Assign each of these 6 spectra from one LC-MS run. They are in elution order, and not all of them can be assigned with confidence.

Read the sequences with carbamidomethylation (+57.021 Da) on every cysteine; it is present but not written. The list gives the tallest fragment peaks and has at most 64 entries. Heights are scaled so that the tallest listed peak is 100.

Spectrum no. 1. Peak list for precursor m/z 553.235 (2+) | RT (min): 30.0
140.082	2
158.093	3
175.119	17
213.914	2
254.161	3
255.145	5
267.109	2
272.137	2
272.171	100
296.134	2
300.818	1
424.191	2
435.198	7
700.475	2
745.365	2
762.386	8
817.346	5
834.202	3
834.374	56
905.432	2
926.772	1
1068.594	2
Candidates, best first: unknown
Measured neutral mass: 1104.455 Da

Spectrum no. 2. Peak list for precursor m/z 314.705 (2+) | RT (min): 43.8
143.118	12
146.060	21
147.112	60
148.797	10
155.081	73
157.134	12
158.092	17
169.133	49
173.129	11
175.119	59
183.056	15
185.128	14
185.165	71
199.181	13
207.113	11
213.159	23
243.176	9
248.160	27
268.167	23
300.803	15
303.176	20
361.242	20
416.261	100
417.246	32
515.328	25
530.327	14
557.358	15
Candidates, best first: none found
Measured neutral mass: 627.395 Da

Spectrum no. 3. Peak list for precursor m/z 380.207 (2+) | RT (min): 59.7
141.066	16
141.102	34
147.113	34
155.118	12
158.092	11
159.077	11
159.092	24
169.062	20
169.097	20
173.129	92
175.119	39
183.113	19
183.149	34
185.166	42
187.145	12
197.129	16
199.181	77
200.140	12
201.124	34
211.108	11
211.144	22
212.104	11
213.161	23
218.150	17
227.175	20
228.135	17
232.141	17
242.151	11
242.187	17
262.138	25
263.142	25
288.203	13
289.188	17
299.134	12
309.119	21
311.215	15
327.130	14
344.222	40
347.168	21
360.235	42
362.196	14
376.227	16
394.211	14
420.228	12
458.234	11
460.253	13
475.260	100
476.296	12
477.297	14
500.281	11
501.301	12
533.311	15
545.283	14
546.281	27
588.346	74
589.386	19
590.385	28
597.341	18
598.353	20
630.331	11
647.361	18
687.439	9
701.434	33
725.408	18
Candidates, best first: no reliable match
Measured neutral mass: 758.399 Da

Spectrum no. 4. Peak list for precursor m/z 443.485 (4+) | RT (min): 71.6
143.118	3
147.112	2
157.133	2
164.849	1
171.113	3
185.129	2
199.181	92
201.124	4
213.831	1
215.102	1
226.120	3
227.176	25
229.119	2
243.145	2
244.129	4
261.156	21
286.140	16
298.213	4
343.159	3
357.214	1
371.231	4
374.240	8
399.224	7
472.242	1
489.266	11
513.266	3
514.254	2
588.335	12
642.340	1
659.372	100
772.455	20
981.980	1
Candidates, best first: no peptide assigned
Measured neutral mass: 1769.911 Da

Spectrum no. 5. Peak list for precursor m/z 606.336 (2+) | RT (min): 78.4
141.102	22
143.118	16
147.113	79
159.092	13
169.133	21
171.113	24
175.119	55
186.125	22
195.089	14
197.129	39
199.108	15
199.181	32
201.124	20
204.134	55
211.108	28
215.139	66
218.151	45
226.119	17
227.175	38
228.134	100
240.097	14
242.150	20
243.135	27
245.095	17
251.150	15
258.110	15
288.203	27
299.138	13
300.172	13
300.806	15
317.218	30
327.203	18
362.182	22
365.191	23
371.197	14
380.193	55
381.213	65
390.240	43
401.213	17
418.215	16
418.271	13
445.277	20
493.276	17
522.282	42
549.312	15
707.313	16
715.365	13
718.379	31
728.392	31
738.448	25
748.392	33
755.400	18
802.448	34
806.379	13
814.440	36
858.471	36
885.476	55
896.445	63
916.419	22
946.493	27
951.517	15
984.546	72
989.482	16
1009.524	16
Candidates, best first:
* VQVASLNVPER, weak, 60%
Measured neutral mass: 1210.657 Da
Marked peaks: b2+ 228.134; y9+ 984.546; b4-NH3+ 381.213; y8+ 885.476; y1+ 175.119; y7+ 814.440; b2-NH3+ 211.108; b3+ 327.203; y3+ 401.213

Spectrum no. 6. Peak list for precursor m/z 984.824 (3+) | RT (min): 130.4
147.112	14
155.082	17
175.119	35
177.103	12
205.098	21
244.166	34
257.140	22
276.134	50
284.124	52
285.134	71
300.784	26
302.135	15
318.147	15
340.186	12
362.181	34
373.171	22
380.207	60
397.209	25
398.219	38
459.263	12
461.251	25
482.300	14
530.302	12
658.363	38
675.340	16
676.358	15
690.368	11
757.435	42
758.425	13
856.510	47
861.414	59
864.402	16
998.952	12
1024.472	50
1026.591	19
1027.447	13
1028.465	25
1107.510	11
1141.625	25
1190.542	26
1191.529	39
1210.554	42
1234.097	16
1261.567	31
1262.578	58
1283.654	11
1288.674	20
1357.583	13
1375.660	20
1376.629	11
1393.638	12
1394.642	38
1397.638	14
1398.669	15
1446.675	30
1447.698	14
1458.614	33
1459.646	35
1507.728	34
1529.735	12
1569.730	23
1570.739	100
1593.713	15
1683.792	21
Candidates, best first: not identified
Measured neutral mass: 2951.450 Da

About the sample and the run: The sample under study is from Rattus norvegicus. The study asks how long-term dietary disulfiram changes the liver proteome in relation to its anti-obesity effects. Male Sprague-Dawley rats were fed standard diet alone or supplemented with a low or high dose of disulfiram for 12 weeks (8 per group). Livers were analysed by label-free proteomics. Conditions of this sample: strain: Sprague-Dawley; material: liver; treatment: none (standard diet alone); dose: 0 mg/kg body weight; medium: standard diet; time: 12 weeks. Cleavage enzyme: trypsin. These are HCD spectra acquired on Q Exactive.